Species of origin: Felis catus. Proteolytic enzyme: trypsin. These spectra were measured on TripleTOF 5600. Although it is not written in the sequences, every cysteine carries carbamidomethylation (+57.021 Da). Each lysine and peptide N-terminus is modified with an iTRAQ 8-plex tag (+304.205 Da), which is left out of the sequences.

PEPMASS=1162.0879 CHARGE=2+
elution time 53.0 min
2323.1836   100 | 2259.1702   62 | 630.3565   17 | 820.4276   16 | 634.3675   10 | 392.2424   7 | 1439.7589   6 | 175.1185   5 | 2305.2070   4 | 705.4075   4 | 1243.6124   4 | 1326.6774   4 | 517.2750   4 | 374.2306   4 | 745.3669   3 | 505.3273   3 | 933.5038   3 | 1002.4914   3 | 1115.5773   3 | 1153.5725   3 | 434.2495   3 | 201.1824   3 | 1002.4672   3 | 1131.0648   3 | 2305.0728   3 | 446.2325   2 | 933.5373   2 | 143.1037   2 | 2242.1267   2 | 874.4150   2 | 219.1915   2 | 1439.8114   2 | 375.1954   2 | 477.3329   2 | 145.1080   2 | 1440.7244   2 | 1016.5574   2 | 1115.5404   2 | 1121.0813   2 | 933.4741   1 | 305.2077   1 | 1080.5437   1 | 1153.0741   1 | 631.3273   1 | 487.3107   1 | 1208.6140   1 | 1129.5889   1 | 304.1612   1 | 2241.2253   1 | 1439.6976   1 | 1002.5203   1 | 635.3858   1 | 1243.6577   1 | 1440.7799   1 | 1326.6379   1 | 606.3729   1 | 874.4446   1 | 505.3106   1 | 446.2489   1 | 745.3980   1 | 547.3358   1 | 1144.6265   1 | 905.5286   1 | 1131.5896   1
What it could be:
  SLEADLM[+15.9949]QLQEDLAAAER, 99%
Theoretical neutral mass: 2322.1680 Da; Error: -2.9 ppm; Share of listed intensity explained: 60%; Backbone bonds with an ion: 17 of 17; From protein: Myosin heavy chain 11 (MYH11, A0ABI7XLU1); Protein's organism: Felis catus; Measured neutral mass: 2322.161 Da
Marked peaks: y1 at 175.1185, y2 at 304.1612, y3 at 375.1954, b1 at 392.2424, y4 at 446.2325, a2 at 477.3329, b2-H2O at 487.3107, b2 at 505.3273, y5 at 517.2750, a3 at 606.3729, y6 at 630.3565, b3 at 634.3675, b4 at 705.4075, y7 at 745.3980, b5 at 820.4276, y8 at 874.4150, b6 at 933.5038, y9 at 1002.4914, b7-CH4SO at 1016.5574, b7 at 1080.5437, y10 at 1115.5773, prec-H2O²⁺ at 1153.0741, prec-NH3²⁺ at 1153.5725, b8 at 1208.6140, y11 at 1243.6124, prec at 2323.1836